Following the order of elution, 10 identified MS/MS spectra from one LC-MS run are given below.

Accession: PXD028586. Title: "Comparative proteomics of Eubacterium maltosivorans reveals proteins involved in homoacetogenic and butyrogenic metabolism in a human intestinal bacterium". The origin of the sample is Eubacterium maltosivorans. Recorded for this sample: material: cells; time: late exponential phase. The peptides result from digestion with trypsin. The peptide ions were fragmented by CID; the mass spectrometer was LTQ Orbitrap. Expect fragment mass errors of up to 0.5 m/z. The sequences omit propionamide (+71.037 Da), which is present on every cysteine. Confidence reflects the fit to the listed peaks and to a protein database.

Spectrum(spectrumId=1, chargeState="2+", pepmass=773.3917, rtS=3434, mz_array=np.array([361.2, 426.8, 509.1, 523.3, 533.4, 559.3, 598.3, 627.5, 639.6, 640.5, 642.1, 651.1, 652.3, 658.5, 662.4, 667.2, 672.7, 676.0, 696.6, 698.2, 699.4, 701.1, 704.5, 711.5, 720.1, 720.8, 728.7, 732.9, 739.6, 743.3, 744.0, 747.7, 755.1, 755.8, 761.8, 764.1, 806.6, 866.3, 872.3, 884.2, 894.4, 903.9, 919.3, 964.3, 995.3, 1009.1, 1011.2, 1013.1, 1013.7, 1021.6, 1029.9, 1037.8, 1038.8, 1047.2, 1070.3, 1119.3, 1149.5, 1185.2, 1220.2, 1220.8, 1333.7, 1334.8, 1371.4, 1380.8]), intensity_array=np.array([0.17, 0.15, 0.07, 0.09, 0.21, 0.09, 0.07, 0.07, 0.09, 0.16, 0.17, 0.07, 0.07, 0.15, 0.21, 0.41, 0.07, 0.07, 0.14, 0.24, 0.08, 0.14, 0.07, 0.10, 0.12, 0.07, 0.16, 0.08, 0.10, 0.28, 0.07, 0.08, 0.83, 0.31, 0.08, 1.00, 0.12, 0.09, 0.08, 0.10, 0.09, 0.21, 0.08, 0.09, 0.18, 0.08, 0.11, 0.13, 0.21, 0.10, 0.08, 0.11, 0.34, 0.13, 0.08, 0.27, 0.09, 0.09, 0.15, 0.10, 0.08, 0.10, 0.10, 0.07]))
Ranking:
- IVLTSEQIEGDADR, probability 0.99
Elemental formula: C64H108N18O26 | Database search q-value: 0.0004 | Residues the ladder does not order: I1-V2, L3-T4, S5-I8, G10-D11, A12-D13
Explained peaks:
m/z 361.2: y3
m/z 533.4: y5
m/z 662.4: y6
m/z 667.2: y12²⁺
m/z 764.1: prec-H2O²⁺
m/z 866.3: b8-H2O
m/z 1119.3: y10
m/z 1333.7: y12
m/z 1371.4: b13

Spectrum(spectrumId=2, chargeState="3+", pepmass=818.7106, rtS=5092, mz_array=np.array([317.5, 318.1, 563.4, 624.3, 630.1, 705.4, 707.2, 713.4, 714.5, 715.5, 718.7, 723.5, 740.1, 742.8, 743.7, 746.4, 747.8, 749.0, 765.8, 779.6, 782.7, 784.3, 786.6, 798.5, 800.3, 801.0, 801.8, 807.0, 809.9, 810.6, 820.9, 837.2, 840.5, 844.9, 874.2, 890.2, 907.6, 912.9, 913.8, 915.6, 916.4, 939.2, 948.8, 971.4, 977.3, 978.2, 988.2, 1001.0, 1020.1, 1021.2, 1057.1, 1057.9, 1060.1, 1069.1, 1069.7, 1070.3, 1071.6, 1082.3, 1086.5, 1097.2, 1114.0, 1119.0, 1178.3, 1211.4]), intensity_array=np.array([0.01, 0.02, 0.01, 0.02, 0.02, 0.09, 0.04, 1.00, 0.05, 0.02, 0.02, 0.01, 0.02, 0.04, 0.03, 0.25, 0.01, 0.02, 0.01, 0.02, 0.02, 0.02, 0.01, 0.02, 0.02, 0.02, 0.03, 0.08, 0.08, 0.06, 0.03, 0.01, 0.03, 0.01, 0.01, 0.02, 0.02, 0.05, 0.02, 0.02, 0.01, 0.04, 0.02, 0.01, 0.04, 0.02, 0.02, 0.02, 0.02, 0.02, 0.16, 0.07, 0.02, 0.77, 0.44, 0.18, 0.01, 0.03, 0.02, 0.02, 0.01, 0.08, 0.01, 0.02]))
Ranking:
- SMVPSGASTGAFEAVELRDGDDSR, probability 0.90
Elemental formula: C100H160N30O40S | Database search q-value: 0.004 | Residues the ladder does not order: S1-M2, P4-S5, G6-A7, S8-R24
Explained peaks:
m/z 318.1: b3
m/z 713.4: y21³⁺
m/z 809.9: y15-H2O²⁺
m/z 912.9: y17²⁺
m/z 977.3: y19²⁺
m/z 1069.1: y21²⁺
m/z 1119.0: y22²⁺

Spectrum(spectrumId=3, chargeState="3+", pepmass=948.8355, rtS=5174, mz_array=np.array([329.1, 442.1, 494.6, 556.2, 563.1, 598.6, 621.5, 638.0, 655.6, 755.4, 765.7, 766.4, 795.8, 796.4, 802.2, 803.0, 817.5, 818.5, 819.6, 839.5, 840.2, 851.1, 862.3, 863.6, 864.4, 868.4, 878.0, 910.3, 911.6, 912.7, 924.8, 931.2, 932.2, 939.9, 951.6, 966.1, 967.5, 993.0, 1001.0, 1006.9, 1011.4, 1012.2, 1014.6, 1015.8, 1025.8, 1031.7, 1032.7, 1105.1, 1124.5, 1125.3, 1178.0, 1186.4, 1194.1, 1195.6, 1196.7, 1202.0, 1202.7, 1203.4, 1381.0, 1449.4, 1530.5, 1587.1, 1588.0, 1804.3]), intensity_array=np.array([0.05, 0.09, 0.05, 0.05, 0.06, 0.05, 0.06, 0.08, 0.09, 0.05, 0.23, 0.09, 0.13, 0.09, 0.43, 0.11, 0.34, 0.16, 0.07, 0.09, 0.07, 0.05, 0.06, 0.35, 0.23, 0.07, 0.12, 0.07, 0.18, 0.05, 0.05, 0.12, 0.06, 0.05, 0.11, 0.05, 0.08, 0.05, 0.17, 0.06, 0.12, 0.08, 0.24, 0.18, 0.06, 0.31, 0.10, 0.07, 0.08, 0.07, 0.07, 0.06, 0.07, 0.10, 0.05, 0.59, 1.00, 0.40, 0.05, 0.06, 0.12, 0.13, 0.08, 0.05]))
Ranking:
- TLNIPEDKLNVNGGAIALGHPVGASGCR, probability 0.90
Elemental formula: C121H202N38O39S | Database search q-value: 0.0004 | Residues the ladder does not order: T1-N3, P5-D7, L9-I16, G19-H20, P21-V22, G23-R28
Explained peaks:
m/z 329.1: b3
m/z 442.1: b4
m/z 598.6: y12²⁺
m/z 621.5: y6
m/z 766.4: b7-NH3
m/z 802.2: y24³⁺
m/z 817.5: y8
m/z 818.5: y8+i
m/z 839.5: y25³⁺
m/z 911.6: b8
m/z 912.7: b8+i
m/z 967.5: y20²⁺
m/z 1011.4: y10
m/z 1014.6: b20²⁺
m/z 1031.7: y21²⁺
m/z 1124.5: y11
m/z 1195.6: y12
m/z 1196.7: y12+i
m/z 1202.0: y24²⁺

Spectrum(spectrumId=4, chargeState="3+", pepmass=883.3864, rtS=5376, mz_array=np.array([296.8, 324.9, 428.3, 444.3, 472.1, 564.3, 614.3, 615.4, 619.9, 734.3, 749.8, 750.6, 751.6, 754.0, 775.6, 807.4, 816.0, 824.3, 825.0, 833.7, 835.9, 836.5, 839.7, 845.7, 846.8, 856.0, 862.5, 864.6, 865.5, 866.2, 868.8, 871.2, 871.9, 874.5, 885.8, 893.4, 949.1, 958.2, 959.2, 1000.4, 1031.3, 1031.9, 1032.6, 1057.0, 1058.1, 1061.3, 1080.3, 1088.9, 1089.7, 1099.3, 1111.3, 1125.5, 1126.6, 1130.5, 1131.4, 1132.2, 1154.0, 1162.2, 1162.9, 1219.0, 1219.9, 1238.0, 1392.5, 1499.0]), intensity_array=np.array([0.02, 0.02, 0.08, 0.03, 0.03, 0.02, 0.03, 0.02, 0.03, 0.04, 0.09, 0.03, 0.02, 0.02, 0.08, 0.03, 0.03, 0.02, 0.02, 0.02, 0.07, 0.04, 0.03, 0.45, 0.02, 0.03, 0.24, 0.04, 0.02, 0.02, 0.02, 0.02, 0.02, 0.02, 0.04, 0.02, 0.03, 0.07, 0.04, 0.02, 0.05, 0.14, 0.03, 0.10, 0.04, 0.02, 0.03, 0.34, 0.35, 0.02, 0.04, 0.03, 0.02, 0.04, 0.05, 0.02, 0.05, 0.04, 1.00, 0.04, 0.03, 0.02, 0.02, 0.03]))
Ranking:
- GGPIFDM(+15.99)EDGDMEIGM(+15.99)GIHGEPGVR, probability 0.98
Elemental formula: C110H170N30O40S3 | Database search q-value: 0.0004 | Residues the ladder does not order: D6-M7, E8-D9, G10-D11, M12-E13, G15-H19, G20-E21, P22-R25
Explained peaks:
m/z 428.3: y4
m/z 444.3: a5
m/z 472.1: b5
m/z 614.3: y6
m/z 619.9: y12²⁺
m/z 734.3: b7
m/z 749.8: y14²⁺
m/z 835.9: y16²⁺
m/z 845.7: y23³⁺
m/z 958.2: y18²⁺
m/z 1088.9: y20²⁺
m/z 1111.3: b21²⁺
m/z 1125.5: y11
m/z 1126.6: y11+i
m/z 1162.9: y21²⁺
m/z 1219.0: y22²⁺
m/z 1392.5: b13-H2O
m/z 1499.0: y14

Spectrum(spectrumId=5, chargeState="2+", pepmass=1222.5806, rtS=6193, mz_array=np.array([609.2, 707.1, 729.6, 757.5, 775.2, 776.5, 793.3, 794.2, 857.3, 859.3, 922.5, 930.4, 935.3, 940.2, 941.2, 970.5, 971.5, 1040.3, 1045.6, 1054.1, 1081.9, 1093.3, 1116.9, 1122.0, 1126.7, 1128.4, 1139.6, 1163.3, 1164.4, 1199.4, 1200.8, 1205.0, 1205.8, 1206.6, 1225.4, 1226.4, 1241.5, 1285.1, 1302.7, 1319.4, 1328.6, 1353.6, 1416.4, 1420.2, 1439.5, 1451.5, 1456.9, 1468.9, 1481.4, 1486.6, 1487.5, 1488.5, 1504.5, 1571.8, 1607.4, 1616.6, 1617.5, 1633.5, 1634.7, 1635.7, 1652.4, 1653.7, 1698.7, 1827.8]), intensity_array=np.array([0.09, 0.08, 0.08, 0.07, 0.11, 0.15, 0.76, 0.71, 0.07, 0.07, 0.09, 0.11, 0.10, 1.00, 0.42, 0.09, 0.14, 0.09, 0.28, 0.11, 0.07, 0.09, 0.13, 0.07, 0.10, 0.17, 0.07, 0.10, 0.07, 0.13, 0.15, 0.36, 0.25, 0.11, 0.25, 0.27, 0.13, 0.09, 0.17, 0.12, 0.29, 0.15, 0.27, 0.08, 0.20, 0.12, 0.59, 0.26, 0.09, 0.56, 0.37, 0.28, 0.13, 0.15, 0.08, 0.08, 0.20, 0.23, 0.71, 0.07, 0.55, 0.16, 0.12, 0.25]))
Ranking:
- ATVTNMGAELGATTSVFPSDDMTK, probability 0.90
Elemental formula: C102H166N26O39S2 | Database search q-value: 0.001 | Residues the ladder does not order: A1-A8, E9-L10, S15-V16, P18-S19, D20-K24
Explained peaks:
m/z 609.2: y5
m/z 793.3: y7
m/z 857.3: b9-H2O
m/z 940.2: y8
m/z 941.2: y8+i
m/z 970.5: b10-H2O
m/z 971.5: b10-NH3
m/z 1045.6: b11
m/z 1126.7: y10
m/z 1328.6: y12
m/z 1456.9: y14
m/z 1486.6: b16-H2O
m/z 1487.5: b16-H2O+i
m/z 1698.7: y16

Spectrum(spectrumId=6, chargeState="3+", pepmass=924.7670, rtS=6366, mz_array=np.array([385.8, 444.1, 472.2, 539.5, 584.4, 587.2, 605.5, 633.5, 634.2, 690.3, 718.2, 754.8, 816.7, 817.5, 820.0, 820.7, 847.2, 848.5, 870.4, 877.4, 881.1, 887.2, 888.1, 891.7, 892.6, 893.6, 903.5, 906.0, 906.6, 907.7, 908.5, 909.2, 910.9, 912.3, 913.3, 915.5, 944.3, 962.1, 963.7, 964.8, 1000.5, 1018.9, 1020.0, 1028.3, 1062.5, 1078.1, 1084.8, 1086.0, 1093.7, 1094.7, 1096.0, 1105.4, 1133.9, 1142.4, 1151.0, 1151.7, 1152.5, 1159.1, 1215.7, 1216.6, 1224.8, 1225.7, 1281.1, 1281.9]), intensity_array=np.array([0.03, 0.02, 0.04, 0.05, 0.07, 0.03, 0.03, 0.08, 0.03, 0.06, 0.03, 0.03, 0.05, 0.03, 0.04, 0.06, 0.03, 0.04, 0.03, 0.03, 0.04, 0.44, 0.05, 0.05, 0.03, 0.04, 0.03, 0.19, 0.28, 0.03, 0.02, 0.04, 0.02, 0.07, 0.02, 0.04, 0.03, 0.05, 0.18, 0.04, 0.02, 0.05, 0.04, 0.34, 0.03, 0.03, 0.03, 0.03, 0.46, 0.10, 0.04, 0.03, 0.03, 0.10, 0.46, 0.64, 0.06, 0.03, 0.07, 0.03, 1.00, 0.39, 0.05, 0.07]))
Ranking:
- GGPIFDMEDGDMEIGMGIHGEPGVRR, probability 0.90
Elemental formula: C116H182N34O39S3 | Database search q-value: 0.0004 | Residues the ladder does not order: D9-D11, M12-E21, P22-R26
Explained peaks:
m/z 472.2: b5
m/z 584.4: y5
m/z 587.2: b6
m/z 718.2: b7
m/z 820.0: y15²⁺
m/z 887.2: y24³⁺
m/z 906.0: y17²⁺ or y25³⁺
m/z 963.7: y18²⁺
m/z 1028.3: y19²⁺
m/z 1093.7: y20²⁺
m/z 1142.4: y21-H2O²⁺ or y21-NH3²⁺
m/z 1151.0: y21²⁺
m/z 1224.8: y22²⁺
m/z 1281.1: y23²⁺

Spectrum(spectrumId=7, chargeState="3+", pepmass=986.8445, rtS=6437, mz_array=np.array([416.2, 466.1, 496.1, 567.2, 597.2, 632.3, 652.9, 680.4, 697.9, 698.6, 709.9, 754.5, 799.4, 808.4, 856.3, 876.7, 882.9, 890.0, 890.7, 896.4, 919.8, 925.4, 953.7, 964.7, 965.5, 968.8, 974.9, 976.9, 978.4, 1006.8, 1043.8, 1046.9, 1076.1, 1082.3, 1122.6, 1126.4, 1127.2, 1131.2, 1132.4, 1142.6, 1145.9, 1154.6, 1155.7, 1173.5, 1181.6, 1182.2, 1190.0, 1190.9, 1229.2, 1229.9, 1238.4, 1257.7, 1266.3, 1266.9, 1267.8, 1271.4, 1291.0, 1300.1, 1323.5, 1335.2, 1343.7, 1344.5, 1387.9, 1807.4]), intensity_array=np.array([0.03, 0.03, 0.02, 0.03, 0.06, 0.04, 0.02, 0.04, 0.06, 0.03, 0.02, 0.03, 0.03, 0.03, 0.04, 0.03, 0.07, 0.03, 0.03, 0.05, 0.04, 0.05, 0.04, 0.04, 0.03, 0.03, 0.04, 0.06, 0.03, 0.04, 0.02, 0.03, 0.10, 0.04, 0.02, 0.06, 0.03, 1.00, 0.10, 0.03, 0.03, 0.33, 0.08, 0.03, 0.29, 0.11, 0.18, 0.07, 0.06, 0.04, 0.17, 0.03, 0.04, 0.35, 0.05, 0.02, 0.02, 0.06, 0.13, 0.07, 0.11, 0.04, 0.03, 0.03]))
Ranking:
- ALELGLTPIVCCGETLEEREGGKAEAK, probability 0.90
Elemental formula: C125H212N34O44S2 | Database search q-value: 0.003 | Residues the ladder does not order: A1-E3, P8-K27
Explained peaks:
m/z 466.1: b5-H2O
m/z 597.2: b6
m/z 1131.2: y20²⁺
m/z 1181.6: b11 or y21²⁺
m/z 1238.4: y22²⁺
m/z 1266.9: y23²⁺
m/z 1323.5: y24²⁺

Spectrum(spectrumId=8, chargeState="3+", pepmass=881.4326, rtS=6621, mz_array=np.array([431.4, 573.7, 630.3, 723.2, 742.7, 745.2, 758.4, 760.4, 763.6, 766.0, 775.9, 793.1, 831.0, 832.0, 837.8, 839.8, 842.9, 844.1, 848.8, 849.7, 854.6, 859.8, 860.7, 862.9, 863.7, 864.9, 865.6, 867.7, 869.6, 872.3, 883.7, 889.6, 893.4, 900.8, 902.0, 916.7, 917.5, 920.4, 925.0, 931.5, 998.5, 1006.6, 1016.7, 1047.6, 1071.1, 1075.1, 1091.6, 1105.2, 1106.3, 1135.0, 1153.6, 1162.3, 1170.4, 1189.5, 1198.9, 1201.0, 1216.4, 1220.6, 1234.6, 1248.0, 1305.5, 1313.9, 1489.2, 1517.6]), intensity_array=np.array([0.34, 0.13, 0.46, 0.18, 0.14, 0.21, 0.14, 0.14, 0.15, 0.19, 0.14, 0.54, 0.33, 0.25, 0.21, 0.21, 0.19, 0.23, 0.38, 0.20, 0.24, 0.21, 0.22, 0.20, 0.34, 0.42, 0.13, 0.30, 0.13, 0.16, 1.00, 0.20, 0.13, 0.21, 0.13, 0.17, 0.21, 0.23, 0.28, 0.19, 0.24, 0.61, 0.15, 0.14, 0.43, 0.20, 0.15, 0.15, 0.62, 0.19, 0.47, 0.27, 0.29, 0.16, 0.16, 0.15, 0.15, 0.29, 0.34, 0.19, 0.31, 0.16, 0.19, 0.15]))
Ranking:
- IGGTFVQSESEVAAINM(+15.99)VYGAAGAGAR, probability 0.90
Elemental formula: C113H180N32O39S | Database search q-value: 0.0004 | Residues the ladder does not order: I1-S10, E11-A13, A14-I15, N16-Y19, G20-A21, A24-R27
Explained peaks:
m/z 431.4: y5
m/z 630.3: y8
m/z 916.7: b18-H2O²⁺
m/z 1006.6: b10
m/z 1071.1: b21²⁺
m/z 1106.3: b22²⁺
m/z 1135.0: b23²⁺
m/z 1153.6: y12
m/z 1234.6: b12 or b26²⁺
m/z 1305.5: b13

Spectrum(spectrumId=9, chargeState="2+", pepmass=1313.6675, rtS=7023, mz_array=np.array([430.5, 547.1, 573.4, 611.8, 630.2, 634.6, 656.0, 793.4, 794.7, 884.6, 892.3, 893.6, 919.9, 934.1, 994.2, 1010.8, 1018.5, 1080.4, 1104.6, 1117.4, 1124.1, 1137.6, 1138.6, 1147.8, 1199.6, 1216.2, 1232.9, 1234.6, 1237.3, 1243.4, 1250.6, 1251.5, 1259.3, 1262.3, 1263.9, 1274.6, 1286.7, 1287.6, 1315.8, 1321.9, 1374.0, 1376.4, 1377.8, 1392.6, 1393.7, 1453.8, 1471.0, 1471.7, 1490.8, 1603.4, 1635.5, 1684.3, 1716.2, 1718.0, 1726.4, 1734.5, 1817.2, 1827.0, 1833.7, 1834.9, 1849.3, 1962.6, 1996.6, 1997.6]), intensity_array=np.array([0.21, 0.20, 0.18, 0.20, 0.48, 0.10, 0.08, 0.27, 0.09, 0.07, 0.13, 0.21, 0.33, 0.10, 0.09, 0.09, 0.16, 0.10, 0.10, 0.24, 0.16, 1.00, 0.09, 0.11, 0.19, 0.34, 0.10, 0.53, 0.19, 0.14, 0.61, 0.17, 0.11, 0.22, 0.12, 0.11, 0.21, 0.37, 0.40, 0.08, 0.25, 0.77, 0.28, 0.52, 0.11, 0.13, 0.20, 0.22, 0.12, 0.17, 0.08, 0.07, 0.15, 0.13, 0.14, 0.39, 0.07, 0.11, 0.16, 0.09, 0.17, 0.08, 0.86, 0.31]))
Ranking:
- IGGTFVQSESEVAAINMVYGAAGAGAR, probability 0.90
Elemental formula: C113H180N32O38S | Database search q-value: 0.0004 | Residues the ladder does not order: I1-V12, N16-M17, A21-R27
Explained peaks:
m/z 573.4: y7
m/z 630.2: y8
m/z 793.4: y9
m/z 892.3: y10
m/z 1117.4: b11-H2O
m/z 1137.6: y12
m/z 1138.6: y12+i
m/z 1234.6: b12
m/z 1250.6: y13
m/z 1251.5: y13+i
m/z 1287.6: b13-H2O
m/z 1376.4: b14
m/z 1392.6: y15
m/z 1393.7: y15+i
m/z 1471.7: b15-H2O
m/z 1734.5: b17
m/z 1833.7: b18
m/z 1834.9: b18+i
m/z 1996.6: b19
m/z 1997.6: b19+i

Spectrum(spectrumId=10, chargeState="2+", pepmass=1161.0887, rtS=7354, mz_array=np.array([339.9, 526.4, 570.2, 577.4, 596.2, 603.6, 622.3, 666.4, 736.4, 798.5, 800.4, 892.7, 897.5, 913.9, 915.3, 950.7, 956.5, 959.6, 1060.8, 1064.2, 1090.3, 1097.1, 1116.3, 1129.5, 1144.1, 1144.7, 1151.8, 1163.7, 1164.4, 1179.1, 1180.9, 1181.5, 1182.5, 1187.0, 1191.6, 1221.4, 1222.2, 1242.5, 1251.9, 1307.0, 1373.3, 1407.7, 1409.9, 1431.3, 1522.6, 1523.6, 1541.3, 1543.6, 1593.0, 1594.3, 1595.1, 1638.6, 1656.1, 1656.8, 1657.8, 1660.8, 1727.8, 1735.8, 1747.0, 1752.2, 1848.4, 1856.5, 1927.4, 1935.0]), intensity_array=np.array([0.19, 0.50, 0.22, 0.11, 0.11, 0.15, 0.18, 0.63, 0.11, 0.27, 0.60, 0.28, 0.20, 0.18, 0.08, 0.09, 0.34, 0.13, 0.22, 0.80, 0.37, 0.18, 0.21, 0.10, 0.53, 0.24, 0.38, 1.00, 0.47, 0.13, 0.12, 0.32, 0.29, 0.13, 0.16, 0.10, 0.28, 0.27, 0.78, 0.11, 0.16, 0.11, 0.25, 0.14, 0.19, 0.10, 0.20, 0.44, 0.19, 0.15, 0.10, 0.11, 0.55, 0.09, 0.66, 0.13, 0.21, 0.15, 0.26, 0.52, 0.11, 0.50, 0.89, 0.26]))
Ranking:
- AQVASISAADTEIGDLIAEAM(+15.99)TK, probability 0.90
Elemental formula: C97H165N25O38S | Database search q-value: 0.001 | Residues the ladder does not order: A1-I6, S7-D10, I13-D15, A18-A20, M21-K23
Explained peaks:
m/z 577.4: y5-H2O
m/z 666.4: y6
m/z 892.7: y8
m/z 897.5: b10-NH3
m/z 1144.7: b12
m/z 1151.8: prec-H2O²⁺
m/z 1307.0: y12
m/z 1407.7: y13
m/z 1656.1: b17
m/z 1752.2: y17
m/z 1927.4: b20
m/z 1935.0: y19-NH3